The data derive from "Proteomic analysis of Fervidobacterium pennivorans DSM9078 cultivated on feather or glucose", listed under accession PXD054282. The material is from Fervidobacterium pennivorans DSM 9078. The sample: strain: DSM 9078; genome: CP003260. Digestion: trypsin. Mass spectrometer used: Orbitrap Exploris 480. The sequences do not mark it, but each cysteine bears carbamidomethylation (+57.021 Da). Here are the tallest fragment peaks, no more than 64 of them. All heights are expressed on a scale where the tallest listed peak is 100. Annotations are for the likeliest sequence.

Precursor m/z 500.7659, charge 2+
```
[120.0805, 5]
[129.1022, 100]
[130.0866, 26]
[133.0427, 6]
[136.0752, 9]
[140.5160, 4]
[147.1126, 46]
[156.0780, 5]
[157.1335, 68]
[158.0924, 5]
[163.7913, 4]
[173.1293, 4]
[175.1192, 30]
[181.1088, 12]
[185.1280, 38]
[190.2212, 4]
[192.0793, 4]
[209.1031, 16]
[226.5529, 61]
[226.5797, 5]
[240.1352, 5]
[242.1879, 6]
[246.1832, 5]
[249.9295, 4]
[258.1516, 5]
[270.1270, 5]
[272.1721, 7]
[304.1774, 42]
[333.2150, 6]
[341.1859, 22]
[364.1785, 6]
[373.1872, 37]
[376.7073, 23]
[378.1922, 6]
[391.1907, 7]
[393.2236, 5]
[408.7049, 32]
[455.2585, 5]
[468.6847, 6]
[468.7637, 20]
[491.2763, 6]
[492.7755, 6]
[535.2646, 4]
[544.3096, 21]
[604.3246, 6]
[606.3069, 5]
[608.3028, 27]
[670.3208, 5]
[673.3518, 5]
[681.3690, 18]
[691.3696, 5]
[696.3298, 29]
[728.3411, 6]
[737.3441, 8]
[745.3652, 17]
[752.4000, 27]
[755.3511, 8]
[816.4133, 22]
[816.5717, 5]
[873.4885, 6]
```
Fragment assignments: 147.1126: y(1), 246.1832: y(2), 333.2150: y(3), 608.3028: y(6), 745.3652: y(7), 373.1872: y(7)^2+, 408.7049: y(8)^2+, 185.1280: b(2), 393.2236: b(4), 755.3511: b(8), 129.1022: y(1)-H2O, 130.0866: y(1)-NH3, 544.3096: y(6)-CH4SO, 681.3690: y(7)-CH4SO, 728.3411: y(7)-NH3, 341.1859: y(7)-CH4SO^2+, 364.1785: y(7)-H2O^2+, 752.4000: y(8)-CH4SO, 376.7073: y(8)-CH4SO^2+, 737.3441: b(8)-H2O, 157.1335: a(2), 468.7637: precursor-CH4SO^2+
Suggested sequence: AIAHGM[Oxidation]ASVK 99%
Modified residues: oxidation on M6; Chemical formula: C42H73N13O13S; Calculated monoisotopic mass: 999.5172 Da; Bonds covered: 6 of 9; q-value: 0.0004; Source protein: Hydrogenase, Fe-only (Ferpe_0292, H9UA90); Residues: 470-479; Protein's organism: Fervidobacterium pennivorans; Specificity: one end was not made by the enzyme; Residues the ladder does not order: A1-I2, G5-A7